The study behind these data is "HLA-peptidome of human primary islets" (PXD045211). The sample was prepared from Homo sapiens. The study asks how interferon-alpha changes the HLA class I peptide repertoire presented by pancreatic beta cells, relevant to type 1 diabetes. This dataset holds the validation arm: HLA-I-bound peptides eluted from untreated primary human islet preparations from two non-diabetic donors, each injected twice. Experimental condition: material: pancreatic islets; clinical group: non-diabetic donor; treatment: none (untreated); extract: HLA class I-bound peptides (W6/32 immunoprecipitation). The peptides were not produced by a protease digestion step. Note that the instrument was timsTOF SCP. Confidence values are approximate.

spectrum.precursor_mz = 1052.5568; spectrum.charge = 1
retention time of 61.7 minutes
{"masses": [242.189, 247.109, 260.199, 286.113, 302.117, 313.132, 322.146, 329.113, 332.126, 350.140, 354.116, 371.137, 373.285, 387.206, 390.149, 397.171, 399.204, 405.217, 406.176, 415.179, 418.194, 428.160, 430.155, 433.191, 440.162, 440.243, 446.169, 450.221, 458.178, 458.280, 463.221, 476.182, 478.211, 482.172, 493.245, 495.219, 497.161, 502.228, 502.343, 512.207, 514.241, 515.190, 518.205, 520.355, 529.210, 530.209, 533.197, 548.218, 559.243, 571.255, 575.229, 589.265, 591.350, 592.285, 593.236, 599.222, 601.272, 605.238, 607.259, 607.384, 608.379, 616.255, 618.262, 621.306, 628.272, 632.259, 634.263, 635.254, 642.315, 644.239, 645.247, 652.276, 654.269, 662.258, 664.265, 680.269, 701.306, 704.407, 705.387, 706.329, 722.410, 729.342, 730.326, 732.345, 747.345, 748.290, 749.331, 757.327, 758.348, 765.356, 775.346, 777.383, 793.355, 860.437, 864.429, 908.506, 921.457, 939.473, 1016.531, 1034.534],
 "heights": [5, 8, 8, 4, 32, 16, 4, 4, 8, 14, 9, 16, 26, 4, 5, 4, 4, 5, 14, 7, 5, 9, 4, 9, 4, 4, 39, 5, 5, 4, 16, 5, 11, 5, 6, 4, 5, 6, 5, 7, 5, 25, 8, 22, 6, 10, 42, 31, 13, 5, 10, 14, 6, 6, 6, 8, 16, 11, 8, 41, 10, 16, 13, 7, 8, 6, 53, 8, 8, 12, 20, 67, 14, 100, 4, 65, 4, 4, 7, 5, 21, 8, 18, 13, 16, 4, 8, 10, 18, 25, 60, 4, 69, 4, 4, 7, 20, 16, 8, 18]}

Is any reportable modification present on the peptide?
None to report.

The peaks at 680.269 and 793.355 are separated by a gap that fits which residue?
The match is leucine or isoleucine (L/I): gap 113.086, residue mass 113.084.

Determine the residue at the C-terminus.
L/I = leucine or isoleucine.

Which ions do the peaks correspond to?
242.189 -> y2-H2O, 260.199 -> y2, 302.117 -> WD internal, 332.126 -> DSF-H2O internal, 350.140 -> DSF internal, 373.285 -> y3, 428.160 -> b4-H2O, 446.169 -> b4, 463.221 -> DSFL internal, 476.182 -> SWDS internal, 502.343 -> y4-H2O, 515.190 -> b5-H2O, 520.355 -> y4, 533.197 -> b5, 607.384 -> y5, 608.379 -> y5 isotope, 652.276 -> a6, 662.258 -> b6-H2O, 680.269 -> b6, 704.407 -> y6-H2O, 705.387 -> y6-NH3, 722.410 -> y6, 765.356 -> a7, 775.346 -> b7-H2O, 793.355 -> b7, 908.506 -> y7, 921.457 -> b8, 1034.534 -> prec-H2O

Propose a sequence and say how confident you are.
GSWDSFLKI [99%]

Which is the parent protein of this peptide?
Guanine nucleotide-binding protein G(I)/G(S)/G(T) subunit beta-2 (GNB2, P62879), residues 330 to 338; the same sequence is also encoded elsewhere (other genes: 2).

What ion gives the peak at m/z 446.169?
The ion b4 gives the peak at m/z 446.169; it corresponds to the first 4 residues (GSWD), charge 1+.

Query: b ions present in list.
b4, b5, b6, b7 and b8.

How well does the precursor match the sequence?
Error +14.9 ppm vs. calculated m/z 1052.5411.